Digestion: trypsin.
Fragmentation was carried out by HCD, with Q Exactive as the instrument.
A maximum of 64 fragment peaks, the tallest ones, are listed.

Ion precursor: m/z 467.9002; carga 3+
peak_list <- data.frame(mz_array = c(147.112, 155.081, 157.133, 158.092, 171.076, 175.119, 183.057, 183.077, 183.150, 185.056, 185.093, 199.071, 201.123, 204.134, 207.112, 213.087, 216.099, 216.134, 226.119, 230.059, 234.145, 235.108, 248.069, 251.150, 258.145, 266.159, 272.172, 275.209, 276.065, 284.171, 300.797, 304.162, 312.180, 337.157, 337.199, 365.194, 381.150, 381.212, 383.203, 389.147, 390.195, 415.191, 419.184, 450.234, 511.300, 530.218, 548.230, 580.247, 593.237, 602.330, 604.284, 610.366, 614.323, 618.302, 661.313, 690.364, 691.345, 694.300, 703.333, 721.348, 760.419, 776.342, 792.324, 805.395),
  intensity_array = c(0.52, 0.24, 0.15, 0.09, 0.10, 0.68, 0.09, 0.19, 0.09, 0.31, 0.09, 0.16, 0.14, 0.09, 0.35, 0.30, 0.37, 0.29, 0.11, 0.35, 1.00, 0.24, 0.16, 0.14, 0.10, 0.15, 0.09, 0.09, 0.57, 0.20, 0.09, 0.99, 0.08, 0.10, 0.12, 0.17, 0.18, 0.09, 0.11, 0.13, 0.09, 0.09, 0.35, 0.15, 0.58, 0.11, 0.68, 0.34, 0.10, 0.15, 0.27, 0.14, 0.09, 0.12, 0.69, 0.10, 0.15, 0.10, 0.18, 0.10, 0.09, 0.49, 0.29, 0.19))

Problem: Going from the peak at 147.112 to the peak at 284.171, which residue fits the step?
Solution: gap=137.059; residue=histidine (H); residue mass=137.059

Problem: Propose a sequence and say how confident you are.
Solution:
- AQHQDPDVGGLHK (0.99)

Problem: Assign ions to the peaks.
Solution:
y1	147.112
y2	284.171
y5	511.300
y6	610.366
b3	337.157
b5	580.247
b7	792.324
y2-H2O	266.159
b2-NH3	183.077
Probably co-isolated: C(cam)DLEDER (2+), giving y1 175.119, b2 276.065, y2 304.162, b3 389.147, y3 419.184, y4 548.230, y5 661.313, y6 776.342